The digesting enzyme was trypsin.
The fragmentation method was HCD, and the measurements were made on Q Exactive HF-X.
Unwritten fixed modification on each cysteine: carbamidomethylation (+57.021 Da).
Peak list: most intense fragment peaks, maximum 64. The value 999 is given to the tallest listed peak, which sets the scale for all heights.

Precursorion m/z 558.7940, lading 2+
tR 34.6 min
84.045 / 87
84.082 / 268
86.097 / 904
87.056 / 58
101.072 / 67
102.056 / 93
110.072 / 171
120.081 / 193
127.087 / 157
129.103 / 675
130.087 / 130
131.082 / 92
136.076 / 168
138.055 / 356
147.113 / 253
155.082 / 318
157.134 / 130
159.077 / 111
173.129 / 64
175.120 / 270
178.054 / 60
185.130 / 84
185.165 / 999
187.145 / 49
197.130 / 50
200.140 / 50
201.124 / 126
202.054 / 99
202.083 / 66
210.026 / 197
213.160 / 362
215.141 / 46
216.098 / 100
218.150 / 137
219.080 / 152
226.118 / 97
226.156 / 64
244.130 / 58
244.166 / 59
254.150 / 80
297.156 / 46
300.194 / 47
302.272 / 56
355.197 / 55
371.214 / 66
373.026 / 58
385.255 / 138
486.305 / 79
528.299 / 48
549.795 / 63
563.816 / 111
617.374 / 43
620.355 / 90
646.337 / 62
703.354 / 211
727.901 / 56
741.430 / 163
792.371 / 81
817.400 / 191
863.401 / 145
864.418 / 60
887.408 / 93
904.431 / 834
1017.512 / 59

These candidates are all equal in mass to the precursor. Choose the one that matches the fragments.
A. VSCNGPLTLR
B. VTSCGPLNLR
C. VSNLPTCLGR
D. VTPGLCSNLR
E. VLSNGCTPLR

E, sequence VLSNGCTPLR.

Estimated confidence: very strong
Peak identities: 175.120 (y1) | 385.255 (y3) | 486.305 (y4) | 646.337 (y5) | 703.354 (y6) | 817.400 (y7) | 904.431 (y8) | 1017.512 (y9) | 213.160 (b2) | 300.194 (b3) | 887.408 (y8-NH3) | 185.165 (a2) | 549.795 (parent-H2O^2+) | 173.129 (internal LS-CO) | 201.124 (internal LS) | 202.083 (internal SN) | 86.097 (L/I immonium) | 87.056 (N immonium)